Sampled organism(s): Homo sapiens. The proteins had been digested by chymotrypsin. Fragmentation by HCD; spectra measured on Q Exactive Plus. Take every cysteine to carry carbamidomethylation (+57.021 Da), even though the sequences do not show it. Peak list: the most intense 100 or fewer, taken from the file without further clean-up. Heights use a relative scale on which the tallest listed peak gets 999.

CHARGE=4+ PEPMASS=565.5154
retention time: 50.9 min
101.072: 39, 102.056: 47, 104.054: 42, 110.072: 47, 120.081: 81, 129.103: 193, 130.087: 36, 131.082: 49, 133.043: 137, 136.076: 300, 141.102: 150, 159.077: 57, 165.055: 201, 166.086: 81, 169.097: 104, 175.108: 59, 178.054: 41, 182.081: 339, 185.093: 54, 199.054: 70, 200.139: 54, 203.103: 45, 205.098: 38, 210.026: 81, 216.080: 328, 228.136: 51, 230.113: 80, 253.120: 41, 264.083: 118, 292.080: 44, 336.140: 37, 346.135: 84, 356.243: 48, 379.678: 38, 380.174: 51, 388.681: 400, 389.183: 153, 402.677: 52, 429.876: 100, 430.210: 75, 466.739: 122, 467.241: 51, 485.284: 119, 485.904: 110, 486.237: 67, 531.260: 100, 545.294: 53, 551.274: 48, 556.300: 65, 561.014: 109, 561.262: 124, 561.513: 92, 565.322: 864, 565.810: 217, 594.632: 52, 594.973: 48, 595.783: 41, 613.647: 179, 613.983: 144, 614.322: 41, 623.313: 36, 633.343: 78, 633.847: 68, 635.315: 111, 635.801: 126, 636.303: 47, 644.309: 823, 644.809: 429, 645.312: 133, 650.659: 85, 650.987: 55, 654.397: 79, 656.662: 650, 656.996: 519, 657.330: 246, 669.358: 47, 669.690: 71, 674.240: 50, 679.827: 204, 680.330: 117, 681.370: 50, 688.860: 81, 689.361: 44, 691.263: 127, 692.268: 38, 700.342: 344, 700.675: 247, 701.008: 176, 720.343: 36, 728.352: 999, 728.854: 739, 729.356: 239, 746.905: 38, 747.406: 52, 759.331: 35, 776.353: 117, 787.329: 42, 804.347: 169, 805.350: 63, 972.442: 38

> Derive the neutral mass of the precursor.
Mass (neutral) 2258.032 Da, computed as (m/z − 1.00728) × 4.

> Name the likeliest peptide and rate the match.
CMEGRGIPAPEEERTRQGW, probability 0.99

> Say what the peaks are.
y1+: 205.098
y7++: 466.739
y8++: 531.260
y9++: 595.783
y10++: 644.309
y10+++: 429.876
y11++: 679.827
y12++: 728.352
y12+++: 485.904
y15+++: 594.632
y16+++: 613.647
y17+++: 656.662
y18+++: 700.342
b2+: 292.080
b6+: 691.263
b6++: 346.135
b7+: 804.347
b7++: 402.677
b9+: 972.442
y10-NH3++: 635.801
b6-NH3+: 674.240
b7-NH3+: 787.329
a1+: 133.043
a2+: 264.083
a7+: 776.353
p-H2O++++: 561.014
p-NH3++++: 561.262
PA-CO internal: 141.102
PA internal: 169.097
Imm-Q: 101.072
Imm-E: 102.056
Imm-M: 104.054
y10+++ 13C: 430.210
y7++ 13C: 467.241
y12+++ 13C: 486.237
p-NH3++++ 13C: 561.513
y16+++ 13C: 613.983
y16+++ 13C2: 614.322
y10-NH3++ 13C: 636.303
y10++ 13C: 644.809
y10++ 13C2: 645.312
y17+++ 13C: 656.996
y17+++ 13C2: 657.330
y11++ 13C: 680.330
b6+ 13C: 692.268
y18+++ 13C: 700.675
y18+++ 13C2: 701.008
y12++ 13C: 728.854
y12++ 13C2: 729.356
b7+ 13C: 805.350

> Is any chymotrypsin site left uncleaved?
None were missed.

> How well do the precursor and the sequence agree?
Calculation gives m/z 565.5153, hence an error of +0.2 ppm.

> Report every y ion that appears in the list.
y1, y7, y8, y9, y10, y11, y12, y15, y16, y17 and y18.

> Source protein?
Activator of 90 kDa heat shock protein ATPase homolog 1 (AHSA1, O95433), residues 301 to 319.